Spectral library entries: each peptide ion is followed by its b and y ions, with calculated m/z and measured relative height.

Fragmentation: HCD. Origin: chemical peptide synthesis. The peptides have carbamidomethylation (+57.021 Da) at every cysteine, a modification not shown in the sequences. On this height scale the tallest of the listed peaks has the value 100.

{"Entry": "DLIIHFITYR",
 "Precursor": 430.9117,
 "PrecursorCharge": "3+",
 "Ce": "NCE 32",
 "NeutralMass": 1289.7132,
 "peaks": [
  {"x": 175.1190, "relInt": 10, "ion": "y1"},
  {"x": 229.1183, "relInt": 13, "ion": "b2"},
  {"x": 338.1823, "relInt": 6, "ion": "y2"},
  {"x": 342.2024, "relInt": 1, "ion": "b3"},
  {"x": 418.7243, "relInt": 94, "ion": "y6++"},
  {"x": 439.2299, "relInt": 23, "ion": "y3"},
  {"x": 475.2664, "relInt": 14, "ion": "y7++"},
  {"x": 531.8083, "relInt": 6, "ion": "y8++"},
  {"x": 552.3140, "relInt": 44, "ion": "y4"},
  {"x": 699.3824, "relInt": 100, "ion": "y5"},
  {"x": 836.4413, "relInt": 36, "ion": "y6"},
  {"x": 949.5254, "relInt": 3, "ion": "y7"}
]}

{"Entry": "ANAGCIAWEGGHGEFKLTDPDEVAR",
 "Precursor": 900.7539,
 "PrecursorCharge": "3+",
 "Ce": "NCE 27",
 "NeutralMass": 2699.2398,
 "peaks": [
  {"x": 175.1190, "relInt": 5, "ion": "y1"},
  {"x": 186.0873, "relInt": 32, "ion": "b2"},
  {"x": 246.1561, "relInt": 1, "ion": "y2"},
  {"x": 257.1244, "relInt": 13, "ion": "b3"},
  {"x": 314.1459, "relInt": 10, "ion": "b4"},
  {"x": 345.2245, "relInt": 4, "ion": "y3"},
  {"x": 474.1765, "relInt": 11, "ion": "b5"},
  {"x": 474.2671, "relInt": 14, "ion": "y4"},
  {"x": 572.3038, "relInt": 4, "ion": "y10++"},
  {"x": 587.2606, "relInt": 7, "ion": "b6"},
  {"x": 641.2751, "relInt": 12, "ion": "b13++"},
  {"x": 645.8381, "relInt": 5, "ion": "y11++"},
  {"x": 658.2977, "relInt": 5, "ion": "b7"},
  {"x": 686.3468, "relInt": 85, "ion": "y6"},
  {"x": 738.8701, "relInt": 6, "ion": "y13++"},
  {"x": 801.3737, "relInt": 10, "ion": "y7"},
  {"x": 807.3995, "relInt": 10, "ion": "y14++"},
  {"x": 835.9103, "relInt": 5, "ion": "y15++"},
  {"x": 843.3781, "relInt": 3, "ion": "b16++"},
  {"x": 844.3770, "relInt": 4, "ion": "b8"},
  {"x": 864.4210, "relInt": 36, "ion": "y16++"},
  {"x": 899.9201, "relInt": 6, "ion": "b17++"},
  {"x": 902.4214, "relInt": 17, "ion": "y8"},
  {"x": 928.9423, "relInt": 29, "ion": "y17++"},
  {"x": 950.4440, "relInt": 3, "ion": "b18++"},
  {"x": 973.4196, "relInt": 2, "ion": "b9"},
  {"x": 1007.9575, "relInt": 10, "ion": "b19++"},
  {"x": 1015.5055, "relInt": 18, "ion": "y9"},
  {"x": 1021.9819, "relInt": 62, "ion": "y18++"},
  {"x": 1057.5005, "relInt": 100, "ion": "y19++"},
  {"x": 1114.0426, "relInt": 34, "ion": "y20++"},
  {"x": 1143.6005, "relInt": 5, "ion": "y10"},
  {"x": 1194.0579, "relInt": 13, "ion": "y21++"},
  {"x": 1222.5686, "relInt": 29, "ion": "y22++"},
  {"x": 1224.5215, "relInt": 3, "ion": "b12"},
  {"x": 1228.0527, "relInt": 1, "ion": "b23++"},
  {"x": 1258.0872, "relInt": 20, "ion": "y23++"},
  {"x": 1290.6688, "relInt": 5, "ion": "y11"},
  {"x": 1476.7329, "relInt": 4, "ion": "y13"},
  {"x": 1557.6539, "relInt": 2, "ion": "b15"}
]}

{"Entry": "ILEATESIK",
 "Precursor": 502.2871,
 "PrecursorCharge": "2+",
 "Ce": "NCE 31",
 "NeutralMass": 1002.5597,
 "peaks": [
  {"x": 147.1128, "relInt": 3, "ion": "y1"},
  {"x": 227.1754, "relInt": 24, "ion": "b2"},
  {"x": 260.1969, "relInt": 2, "ion": "y2"},
  {"x": 347.2289, "relInt": 9, "ion": "y3"},
  {"x": 356.2180, "relInt": 3, "ion": "b3"},
  {"x": 445.7451, "relInt": 2, "ion": "y8++"},
  {"x": 476.2715, "relInt": 3, "ion": "y4"},
  {"x": 577.3192, "relInt": 9, "ion": "y5"},
  {"x": 648.3563, "relInt": 26, "ion": "y6"},
  {"x": 777.3989, "relInt": 100, "ion": "y7"},
  {"x": 890.4829, "relInt": 33, "ion": "y8"}
]}

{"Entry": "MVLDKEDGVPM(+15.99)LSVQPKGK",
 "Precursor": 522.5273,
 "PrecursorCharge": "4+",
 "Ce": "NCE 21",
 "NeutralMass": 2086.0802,
 "peaks": [
  {"x": 231.1162, "relInt": 19, "ion": "b2"},
  {"x": 367.5426, "relInt": 60, "ion": "y10+++"},
  {"x": 429.2820, "relInt": 4, "ion": "y4"},
  {"x": 494.2444, "relInt": 9, "ion": "b9++"},
  {"x": 502.2839, "relInt": 2, "ion": "y9++"},
  {"x": 550.8102, "relInt": 72, "ion": "y10++"},
  {"x": 581.9697, "relInt": 6, "ion": "y16+++"},
  {"x": 616.2885, "relInt": 2, "ion": "b11++"},
  {"x": 619.6644, "relInt": 100, "ion": "y17+++"},
  {"x": 652.6872, "relInt": 32, "ion": "y18+++"},
  {"x": 888.4131, "relInt": 9, "ion": "b8"},
  {"x": 987.4816, "relInt": 13, "ion": "b9"}
]}

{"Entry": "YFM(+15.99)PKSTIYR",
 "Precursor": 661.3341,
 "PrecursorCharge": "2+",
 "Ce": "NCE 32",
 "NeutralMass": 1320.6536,
 "peaks": [
  {"x": 175.1190, "relInt": 8, "ion": "y1"},
  {"x": 311.1390, "relInt": 23, "ion": "b2"},
  {"x": 384.2242, "relInt": 4, "ion": "y6++"},
  {"x": 432.7505, "relInt": 13, "ion": "y7++"},
  {"x": 458.1744, "relInt": 15, "ion": "b3"},
  {"x": 506.2682, "relInt": 26, "ion": "y8++"},
  {"x": 552.3140, "relInt": 4, "ion": "y4"},
  {"x": 579.8024, "relInt": 9, "ion": "y9++"},
  {"x": 639.3461, "relInt": 19, "ion": "y5"},
  {"x": 767.4410, "relInt": 6, "ion": "y6"},
  {"x": 864.4938, "relInt": 100, "ion": "y7"},
  {"x": 1011.5292, "relInt": 8, "ion": "y8"}
]}

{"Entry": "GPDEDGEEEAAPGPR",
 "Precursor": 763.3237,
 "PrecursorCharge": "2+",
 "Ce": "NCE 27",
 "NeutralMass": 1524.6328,
 "peaks": [
  {"x": 155.0815, "relInt": 10, "ion": "b2"},
  {"x": 175.1190, "relInt": 1, "ion": "y1"},
  {"x": 270.1085, "relInt": 27, "ion": "b3"},
  {"x": 272.1717, "relInt": 3, "ion": "y2"},
  {"x": 329.1932, "relInt": 6, "ion": "y3"},
  {"x": 399.1510, "relInt": 20, "ion": "b4"},
  {"x": 426.2459, "relInt": 100, "ion": "y4"},
  {"x": 497.2831, "relInt": 37, "ion": "y5"},
  {"x": 514.1780, "relInt": 28, "ion": "b5"},
  {"x": 568.3202, "relInt": 27, "ion": "y6"},
  {"x": 571.1995, "relInt": 3, "ion": "b6"},
  {"x": 628.7731, "relInt": 2, "ion": "y12++"},
  {"x": 697.3628, "relInt": 24, "ion": "y7"},
  {"x": 700.2421, "relInt": 11, "ion": "b7"},
  {"x": 734.8130, "relInt": 11, "ion": "y14++"},
  {"x": 826.4053, "relInt": 40, "ion": "y8"},
  {"x": 829.2846, "relInt": 7, "ion": "b8"},
  {"x": 955.4479, "relInt": 10, "ion": "y9"},
  {"x": 958.3272, "relInt": 6, "ion": "b9"},
  {"x": 1012.4694, "relInt": 46, "ion": "y10"},
  {"x": 1029.3644, "relInt": 9, "ion": "b10"},
  {"x": 1100.4015, "relInt": 21, "ion": "b11"},
  {"x": 1127.4963, "relInt": 37, "ion": "y11"},
  {"x": 1197.4542, "relInt": 1, "ion": "b12"},
  {"x": 1256.5389, "relInt": 11, "ion": "y12"},
  {"x": 1371.5659, "relInt": 12, "ion": "y13"}
]}